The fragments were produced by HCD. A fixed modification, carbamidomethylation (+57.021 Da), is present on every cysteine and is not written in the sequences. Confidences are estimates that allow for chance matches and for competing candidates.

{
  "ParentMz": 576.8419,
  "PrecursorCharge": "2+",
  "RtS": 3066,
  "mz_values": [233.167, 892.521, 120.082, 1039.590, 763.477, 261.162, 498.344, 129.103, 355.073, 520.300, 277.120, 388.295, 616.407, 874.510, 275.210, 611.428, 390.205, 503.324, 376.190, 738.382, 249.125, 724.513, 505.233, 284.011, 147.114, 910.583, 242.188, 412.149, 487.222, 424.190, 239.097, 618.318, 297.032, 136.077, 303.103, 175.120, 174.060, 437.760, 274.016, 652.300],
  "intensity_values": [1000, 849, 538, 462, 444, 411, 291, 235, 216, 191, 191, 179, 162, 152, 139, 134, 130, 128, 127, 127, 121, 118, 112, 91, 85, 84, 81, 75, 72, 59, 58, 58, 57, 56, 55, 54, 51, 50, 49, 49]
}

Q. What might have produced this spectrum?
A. IFEFLDLKK
Estimated probability: 0.99

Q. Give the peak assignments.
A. a2 233.17 | y7 892.52 | imm. F 120.08 | y8 1039.59 | y6 763.48 | b2 261.16 | y1-H2O 129.10 | y8 2+ 520.30 | internal-FE 277.12 | y3 388.30 | y5 616.41 | y7-H2O 874.51 | y2 275.21 | b3 390.21 | y4 503.32 | internal-FLD 376.19 | internal-FE-CO 249.13 | internal-EFLD 505.23 | y1 147.11 | internal-LK 242.19 | internal-FEF 424.19 | y7-H2O 2+ 437.76

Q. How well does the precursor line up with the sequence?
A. Calc. m/z 576.8368, error +8.8 ppm.

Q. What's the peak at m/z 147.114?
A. m/z 147.114 is assigned as y1, that is, the last residue (K), charge 1+.

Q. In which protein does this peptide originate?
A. Ribonucleoside-diphosphate reductase large subunit (RRM1, P23921), residues 308 to 316.

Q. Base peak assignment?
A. The annotation at m/z 233.167 is a2, which stands for the first 2 residues (IF), charge 1+, minus CO.